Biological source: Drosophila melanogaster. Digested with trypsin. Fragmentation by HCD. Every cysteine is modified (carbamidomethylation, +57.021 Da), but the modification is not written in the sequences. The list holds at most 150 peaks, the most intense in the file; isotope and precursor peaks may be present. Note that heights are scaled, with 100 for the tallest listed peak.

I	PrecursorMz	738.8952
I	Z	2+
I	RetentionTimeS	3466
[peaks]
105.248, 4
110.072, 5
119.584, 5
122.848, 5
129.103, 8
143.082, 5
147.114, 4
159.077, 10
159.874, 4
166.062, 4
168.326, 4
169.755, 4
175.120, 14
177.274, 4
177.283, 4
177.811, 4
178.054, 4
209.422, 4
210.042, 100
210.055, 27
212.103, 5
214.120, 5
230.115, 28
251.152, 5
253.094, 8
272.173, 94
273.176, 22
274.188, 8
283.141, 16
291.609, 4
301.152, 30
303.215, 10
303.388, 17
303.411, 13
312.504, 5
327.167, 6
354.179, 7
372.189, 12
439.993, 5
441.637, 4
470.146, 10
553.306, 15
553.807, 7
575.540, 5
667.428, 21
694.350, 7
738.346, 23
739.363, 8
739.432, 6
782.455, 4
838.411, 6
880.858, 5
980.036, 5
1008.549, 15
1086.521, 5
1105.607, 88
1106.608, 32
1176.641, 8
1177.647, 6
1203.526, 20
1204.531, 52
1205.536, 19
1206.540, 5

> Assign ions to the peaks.
147.114 -> y1 +K | 667.428 -> y6 | 782.455 -> y7 +D | 1008.549 -> y9 +PE | 1105.607 -> y10 +P | 553.306 -> y10(2+) | 1176.641 -> y11 +A | 159.077 -> b2 +SA | 230.115 -> b3 +A | 301.152 -> b4 +A | 372.189 -> b5 +A | 129.103 -> y1-H2O | 212.103 -> b3-H2O | 283.141 -> b4-H2O | 354.179 -> b5-H2O | 214.120 -> int. AAA | 553.807 -> y10(2+) iso1 | 1106.608 -> y10 iso1 | 1177.647 -> y11 iso1

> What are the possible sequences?
1. SAAAAPPEDGPRPLK | 99%

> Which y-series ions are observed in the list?
y1, y6, y7, y9, y10 and y11.

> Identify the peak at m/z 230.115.
m/z 230.115 is due to b3, that is, the first 3 residues (SAA), charge 1+.

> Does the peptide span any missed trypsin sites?
Zero missed sites.